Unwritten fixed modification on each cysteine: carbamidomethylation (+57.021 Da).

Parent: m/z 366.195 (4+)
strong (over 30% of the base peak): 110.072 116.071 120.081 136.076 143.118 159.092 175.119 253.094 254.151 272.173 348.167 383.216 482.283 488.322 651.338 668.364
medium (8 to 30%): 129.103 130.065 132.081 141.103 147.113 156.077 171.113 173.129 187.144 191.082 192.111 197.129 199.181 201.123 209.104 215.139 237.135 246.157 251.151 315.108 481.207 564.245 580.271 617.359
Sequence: TDHLDVLWVHAR
Confidence: fairly confident, 90%
Molecular formula: C66H100N20O18; Calculated monoisotopic mass: 1460.7524 Da; Explained intensity: 50%; Organism: Streptomyces rimosus; Observed mass: 1460.751 Da
What each peak is: immonium H at 110.072 | immonium W at 159.092 | y3 at 383.216 | y4 at 482.283 | y5 at 668.364 | y1 at 175.119 | internal DH at 253.094 | y5-NH3 at 651.338 | internal DHLD at 481.207 | y3++ at 192.111 | y2 at 246.157 | internal HL at 251.151 | internal HA at 209.104 | b5-H2O at 564.245 | internal VH at 237.135

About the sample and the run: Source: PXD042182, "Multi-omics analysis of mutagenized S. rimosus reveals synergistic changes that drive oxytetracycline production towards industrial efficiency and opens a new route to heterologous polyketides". Species: Streptomyces rimosus subsp. rimosus. Digested with trypsin. Spectra were acquired on Q Exactive HF. Charge deconvolution was applied to those fragments whose charge was readable.